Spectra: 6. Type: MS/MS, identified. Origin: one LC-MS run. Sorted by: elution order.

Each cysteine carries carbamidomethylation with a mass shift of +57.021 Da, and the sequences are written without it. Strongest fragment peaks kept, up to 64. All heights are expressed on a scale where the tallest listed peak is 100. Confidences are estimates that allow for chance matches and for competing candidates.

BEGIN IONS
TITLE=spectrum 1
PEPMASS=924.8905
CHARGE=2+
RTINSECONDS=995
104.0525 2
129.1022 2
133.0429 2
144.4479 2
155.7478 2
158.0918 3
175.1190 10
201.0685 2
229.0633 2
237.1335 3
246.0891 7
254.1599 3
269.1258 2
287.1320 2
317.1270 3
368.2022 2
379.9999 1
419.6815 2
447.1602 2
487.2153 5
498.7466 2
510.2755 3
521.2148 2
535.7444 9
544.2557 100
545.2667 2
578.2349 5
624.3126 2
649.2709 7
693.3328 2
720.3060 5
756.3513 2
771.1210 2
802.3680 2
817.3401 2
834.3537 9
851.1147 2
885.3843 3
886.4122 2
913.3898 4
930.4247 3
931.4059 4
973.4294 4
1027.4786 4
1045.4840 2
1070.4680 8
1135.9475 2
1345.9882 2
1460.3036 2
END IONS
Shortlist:
#1 MNATGGDDPRNAAGGCER - 99%
PTMs: only the fixed ones | Chemical formula: C69H113N27O29S2 | Explained intensity: 76%
Assignments: 544.2557 (y10++), 175.1190 (y1+), 535.7444 (y10-NH3++), 834.3537 (y8+), 1070.4680 (y10-NH3+), 246.0891 (b2+), 649.2709 (y6+), 578.2349 (y5+), 720.3060 (y7+), 487.2153 (y9-NH3++), 973.4294 (y9-NH3+), 317.1270 (b3+), 158.0918 (y1-NH3+), 510.2755 (int. PRNAA), 254.1599 (int. PR), 104.0525 (imm. M), 521.2148 (y4+), 133.0429 (imm. C(cam)), 287.1320 (y2-NH3+), 229.0633 (b2-NH3+), 368.2022 (int. PRN), 447.1602 (y3-NH3+)

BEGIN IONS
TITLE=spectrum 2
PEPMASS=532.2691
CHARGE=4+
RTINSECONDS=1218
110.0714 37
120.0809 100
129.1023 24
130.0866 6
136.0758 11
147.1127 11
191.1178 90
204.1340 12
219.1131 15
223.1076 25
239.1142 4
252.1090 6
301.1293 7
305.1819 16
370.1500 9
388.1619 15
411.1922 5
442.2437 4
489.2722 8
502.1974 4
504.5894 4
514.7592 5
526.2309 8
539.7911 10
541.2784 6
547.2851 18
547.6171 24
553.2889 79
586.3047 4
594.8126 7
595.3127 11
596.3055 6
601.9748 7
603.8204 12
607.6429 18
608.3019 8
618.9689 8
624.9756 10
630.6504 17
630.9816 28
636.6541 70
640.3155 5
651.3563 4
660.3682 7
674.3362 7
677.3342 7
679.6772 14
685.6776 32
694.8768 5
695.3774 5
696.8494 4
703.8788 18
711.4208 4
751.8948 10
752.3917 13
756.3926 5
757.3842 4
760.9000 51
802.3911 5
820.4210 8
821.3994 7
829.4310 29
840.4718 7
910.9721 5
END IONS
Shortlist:
#1 AFSYHNSLQTHERLHTGK - 99%
PTMs: none | Chemical formula: C93H140N30O28 | Explained intensity: 76%
Assignments: 120.0809 (imm. F), 191.1178 (a2+), 553.2889 (y14+++), 636.6541 (y16+++), 760.9000 (y13++), 110.0714 (imm. H), 685.6776 (y17+++), 829.4310 (y14++), 129.1023 (y1-H2O+), 703.8788 (y12++), 607.6429 (y15+++), 305.1819 (y3+), 388.1619 (int. SYH), 219.1131 (b2+), 752.3917 (y13-NH3++), 603.8204 (y10++), 204.1340 (y2+), 595.3127 (y10-NH3++), 147.1127 (y1+), 136.0758 (imm. Y), 751.8948 (y13-H2O++), 539.7911 (y9++), 370.1500 (int. SYH-H2O), 820.4210 (y14-H2O++), 489.2722 (y8++), 840.4718 (y7+), 594.8126 (y10-H2O++), 301.1293 (int. YH), 660.3682 (y11++), 252.1090 (int. HN), 130.0866 (y1-NH3+), 695.3774 (y12-H2O++ iso1), 694.8768 (y12-H2O++), 239.1142 (int. TH), 651.3563 (y11-H2O++), 442.2437 (y4+), 711.4208 (y6+)

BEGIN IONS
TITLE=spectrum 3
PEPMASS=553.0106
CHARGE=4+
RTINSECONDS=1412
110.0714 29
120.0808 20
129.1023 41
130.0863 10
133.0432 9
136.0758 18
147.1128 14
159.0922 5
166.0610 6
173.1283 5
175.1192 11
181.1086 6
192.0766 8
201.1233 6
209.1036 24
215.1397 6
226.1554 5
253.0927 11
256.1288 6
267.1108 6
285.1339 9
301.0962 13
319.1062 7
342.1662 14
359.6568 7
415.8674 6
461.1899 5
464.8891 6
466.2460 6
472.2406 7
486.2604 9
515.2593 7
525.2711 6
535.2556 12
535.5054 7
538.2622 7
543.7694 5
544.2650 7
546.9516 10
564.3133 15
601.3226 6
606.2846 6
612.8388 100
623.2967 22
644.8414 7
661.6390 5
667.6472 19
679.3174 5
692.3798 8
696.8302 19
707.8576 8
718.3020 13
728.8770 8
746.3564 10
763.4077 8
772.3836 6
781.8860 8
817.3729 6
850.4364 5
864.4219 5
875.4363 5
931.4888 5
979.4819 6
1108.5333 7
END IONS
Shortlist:
#1 AHHDWAVFHEESPKNNYK - 99%
PTMs: none | Chemical formula: C100H137N29O29 | Explained intensity: 47%
Assignments: 129.1023 (y1-H2O+), 110.0714 (imm. H), 209.1036 (b2+), 623.2967 (y10++), 120.0808 (imm. F), 696.8302 (y11++), 667.6472 (y16+++), 136.0758 (imm. Y), 147.1128 (y1+), 718.3020 (b6+), 535.2556 (y17++++), 130.0863 (y1-NH3+), 763.4077 (y6+), 781.8860 (y13++), 538.2622 (y4+), 1108.5333 (y9+), 535.5054 (y17++++ iso1), 359.6568 (b6++), 181.1086 (a2+), 817.3729 (b7+), 415.8674 (y10+++), 979.4819 (y8+), 464.8891 (y11+++), 159.0922 (imm. W), 850.4364 (y7+), 461.1899 (b4+)

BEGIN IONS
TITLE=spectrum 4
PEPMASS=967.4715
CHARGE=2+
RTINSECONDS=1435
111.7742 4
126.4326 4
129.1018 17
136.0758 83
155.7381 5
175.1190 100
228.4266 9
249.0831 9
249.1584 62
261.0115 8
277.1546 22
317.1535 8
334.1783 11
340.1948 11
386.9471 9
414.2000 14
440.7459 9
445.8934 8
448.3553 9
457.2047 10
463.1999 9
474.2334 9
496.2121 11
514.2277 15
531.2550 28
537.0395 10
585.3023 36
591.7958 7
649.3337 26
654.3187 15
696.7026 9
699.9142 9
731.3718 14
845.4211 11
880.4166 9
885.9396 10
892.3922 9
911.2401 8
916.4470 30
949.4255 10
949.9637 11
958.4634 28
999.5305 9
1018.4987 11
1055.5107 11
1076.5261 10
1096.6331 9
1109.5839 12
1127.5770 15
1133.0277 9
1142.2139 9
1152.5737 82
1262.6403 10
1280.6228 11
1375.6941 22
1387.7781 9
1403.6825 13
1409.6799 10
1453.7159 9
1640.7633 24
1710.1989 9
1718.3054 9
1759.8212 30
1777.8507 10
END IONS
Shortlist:
#1 YLGSSEQPRANSLGPSDR - 99%
PTMs: none | Chemical formula: C80H128N26O30 | Explained intensity: 67%
Assignments: 175.1190 (y1+), 136.0758 (imm. Y), 1152.5737 (y11-NH3+), 249.1584 (a2+), 585.3023 (y11++), 916.4470 (y9+), 1759.8212 (b17+), 531.2550 (y5+), 958.4634 (precursor-H2O++), 649.3337 (y12++), 1640.7633 (y16-NH3+), 277.1546 (b2+), 1375.6941 (a13+), 514.2277 (y5-NH3+), 731.3718 (y7+), 1403.6825 (b13+), 845.4211 (y8+), 1018.4987 (b9+), 1055.5107 (y10-NH3+), 1280.6228 (y12-NH3+), 334.1783 (b3+), 1409.6799 (y13-NH3+), 457.2047 (y4-NH3+), 885.9396 (y17++), 880.4166 (b17++), 474.2334 (y4+)

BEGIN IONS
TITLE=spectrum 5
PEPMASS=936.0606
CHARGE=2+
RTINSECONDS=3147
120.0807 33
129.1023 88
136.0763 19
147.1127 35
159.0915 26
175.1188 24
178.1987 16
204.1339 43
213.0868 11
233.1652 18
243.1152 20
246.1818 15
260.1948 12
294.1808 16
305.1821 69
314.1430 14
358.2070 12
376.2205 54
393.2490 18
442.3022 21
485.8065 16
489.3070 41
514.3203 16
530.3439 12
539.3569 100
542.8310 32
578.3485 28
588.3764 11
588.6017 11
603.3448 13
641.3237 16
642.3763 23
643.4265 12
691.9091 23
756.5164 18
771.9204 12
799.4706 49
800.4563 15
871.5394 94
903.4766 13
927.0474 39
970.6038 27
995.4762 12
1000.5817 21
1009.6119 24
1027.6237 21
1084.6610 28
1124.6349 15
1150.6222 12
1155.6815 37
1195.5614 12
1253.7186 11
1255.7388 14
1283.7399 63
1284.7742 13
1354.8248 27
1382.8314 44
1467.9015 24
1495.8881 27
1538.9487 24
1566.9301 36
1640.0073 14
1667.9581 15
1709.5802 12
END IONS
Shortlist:
#1 RILFLLDVGGAQVLATGK - 99%
PTMs: none | Chemical formula: C86H147N23O23 | Explained intensity: 66%
Assignments: 871.5394 (b7+), 129.1023 (y1-H2O+), 305.1821 (y3+), 1283.7399 (b12+), 376.2205 (y4+), 1382.8314 (b13+), 204.1339 (y2+), 489.3070 (y5+), 927.0474 (precursor-H2O++), 1155.6815 (b11+), 1566.9301 (b15+), 147.1127 (y1+), 120.0807 (imm. F), 542.8310 (b10++), 1084.6610 (b10+), 578.3485 (b11++), 1354.8248 (a13+), 1495.8881 (b14+), 970.6038 (b8+), 1467.9015 (a14+), 1009.6119 (b9-H2O+), 1538.9487 (a15+), 691.9091 (b13++), 642.3763 (b12++), 1000.5817 (y11+), 1027.6237 (b9+), 756.5164 (b6+), 514.3203 (b9++), 1667.9581 (b16+), 314.1430 (int. GGAQ), 643.4265 (b5+), 358.2070 (y4-H2O+), 530.3439 (b4+), 588.3764 (y6+)

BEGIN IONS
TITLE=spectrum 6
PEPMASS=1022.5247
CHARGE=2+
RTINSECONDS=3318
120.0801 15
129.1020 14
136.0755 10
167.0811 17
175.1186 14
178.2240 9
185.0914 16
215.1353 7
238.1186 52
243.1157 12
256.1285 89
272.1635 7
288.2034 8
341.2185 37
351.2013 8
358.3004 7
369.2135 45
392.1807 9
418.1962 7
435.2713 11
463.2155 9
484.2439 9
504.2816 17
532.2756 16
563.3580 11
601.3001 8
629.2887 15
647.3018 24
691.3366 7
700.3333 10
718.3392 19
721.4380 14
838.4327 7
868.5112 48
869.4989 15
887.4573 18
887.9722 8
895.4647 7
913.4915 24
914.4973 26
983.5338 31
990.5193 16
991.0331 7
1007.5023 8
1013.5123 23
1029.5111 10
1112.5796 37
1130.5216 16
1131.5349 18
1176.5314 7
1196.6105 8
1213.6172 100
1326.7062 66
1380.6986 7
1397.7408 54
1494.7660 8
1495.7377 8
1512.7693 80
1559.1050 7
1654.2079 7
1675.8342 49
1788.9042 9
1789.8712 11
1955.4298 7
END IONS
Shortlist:
#1 PSALYDALTEDFSAKFLR - 99%
PTMs: none | Chemical formula: C94H142N22O29 | Explained intensity: 76%
Assignments: 1213.6172 (y10+), 256.1285 (b3+), 1512.7693 (y13+), 1326.7062 (y11+), 1397.7408 (y12+), 238.1186 (b3-H2O+), 1675.8342 (y14+), 868.5112 (y7+), 369.2135 (b4+), 341.2185 (a4+), 1112.5796 (y9+), 983.5338 (y8+), 647.3018 (b6+), 1013.5123 (precursor-H2O++), 718.3392 (b7+), 504.2816 (a5+), 167.0811 (b2-H2O+), 185.0914 (b2+), 532.2756 (b5+), 120.0801 (imm. F), 629.2887 (b6-H2O+), 721.4380 (y6+), 175.1186 (y1+), 435.2713 (y3+), 563.3580 (y4+), 136.0755 (imm. Y), 700.3333 (b7-H2O+), 463.2155 (int. ALYD), 1788.9042 (y15+), 392.1807 (int. LYD), 1495.7377 (y13-NH3+), 1494.7660 (y13-H2O+), 288.2034 (y2+), 351.2013 (b4-H2O+), 1176.5314 (b11+), 1380.6986 (y12-NH3+)

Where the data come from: MS2 fragmentation method: HCD. The peptides are synthetic standards.